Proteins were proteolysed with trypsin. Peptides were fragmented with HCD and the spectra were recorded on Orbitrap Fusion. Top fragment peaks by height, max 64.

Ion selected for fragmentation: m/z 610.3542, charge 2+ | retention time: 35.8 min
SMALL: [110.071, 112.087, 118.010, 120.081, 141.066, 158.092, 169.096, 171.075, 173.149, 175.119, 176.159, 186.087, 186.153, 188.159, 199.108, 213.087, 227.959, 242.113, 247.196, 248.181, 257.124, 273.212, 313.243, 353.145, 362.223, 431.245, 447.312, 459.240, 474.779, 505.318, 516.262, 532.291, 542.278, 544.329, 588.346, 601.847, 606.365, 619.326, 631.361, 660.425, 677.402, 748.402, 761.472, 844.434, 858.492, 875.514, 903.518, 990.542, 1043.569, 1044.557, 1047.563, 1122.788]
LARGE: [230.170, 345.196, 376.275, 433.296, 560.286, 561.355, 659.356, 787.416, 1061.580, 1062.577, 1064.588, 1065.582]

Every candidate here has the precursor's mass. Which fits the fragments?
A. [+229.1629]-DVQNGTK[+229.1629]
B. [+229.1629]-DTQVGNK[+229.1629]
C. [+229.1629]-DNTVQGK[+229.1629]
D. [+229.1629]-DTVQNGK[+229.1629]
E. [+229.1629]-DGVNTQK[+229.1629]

The answer is C, [+229.1629]-DNTVQGK[+229.1629]. Count of matched b and y ions: 4 for A, 4 for B, 12 for C, 6 for D and 4 for E.

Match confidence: firm
Explained peaks: 376.275 -> y1; 433.296 -> y2; 561.355 -> y3; 660.425 -> y4; 761.472 -> y5; 875.514 -> y6; 345.196 -> b1; 459.240 -> b2; 560.286 -> b3; 659.356 -> b4; 787.416 -> b5; 844.434 -> b6; 544.329 -> y3-NH3; 858.492 -> y6-NH3; 542.278 -> b3-H2O; 431.245 -> a2; 532.291 -> a3; 631.361 -> a4; 601.847 -> p-NH3 2+; 230.170 -> tag ion